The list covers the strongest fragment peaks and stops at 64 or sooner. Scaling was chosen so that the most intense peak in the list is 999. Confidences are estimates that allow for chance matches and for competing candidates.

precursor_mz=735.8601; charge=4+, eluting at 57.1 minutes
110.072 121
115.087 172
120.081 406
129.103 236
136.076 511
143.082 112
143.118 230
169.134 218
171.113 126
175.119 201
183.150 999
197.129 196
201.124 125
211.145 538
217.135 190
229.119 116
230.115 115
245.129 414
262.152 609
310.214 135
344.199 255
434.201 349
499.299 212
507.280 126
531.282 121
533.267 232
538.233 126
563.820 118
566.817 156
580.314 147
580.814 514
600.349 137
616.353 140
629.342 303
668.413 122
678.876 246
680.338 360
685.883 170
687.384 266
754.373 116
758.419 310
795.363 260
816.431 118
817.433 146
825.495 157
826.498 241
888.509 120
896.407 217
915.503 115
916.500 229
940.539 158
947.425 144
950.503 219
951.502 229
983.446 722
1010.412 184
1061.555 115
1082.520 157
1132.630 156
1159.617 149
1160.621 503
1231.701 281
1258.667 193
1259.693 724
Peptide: ATSAAGTIM[+15.9949]TLSSWGTSSVEEVASTGPGIR
Chance of being right: 0.60
Ions assigned: 175.119 is y_1 | 344.199 is y_7(2+) | 499.299 is y_5 | 600.349 is y_6 | 687.384 is y_7 | 758.419 is y_8
Another precursor seems to contribute: GIM[+15.9949]GYVEEDLVSTDFVGDSR [z=3] - 171.113 is b_2 | 262.152 is y_2 | 434.201 is y_4 | 533.267 is y_5 | 538.233 is b_5 | 680.338 is y_6 | 795.363 is y_7 | 983.446 is y_9 | 1010.412 is b_9 | 1082.520 is y_10

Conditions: The protease used was trypsin. The method of fragmentation was HCD.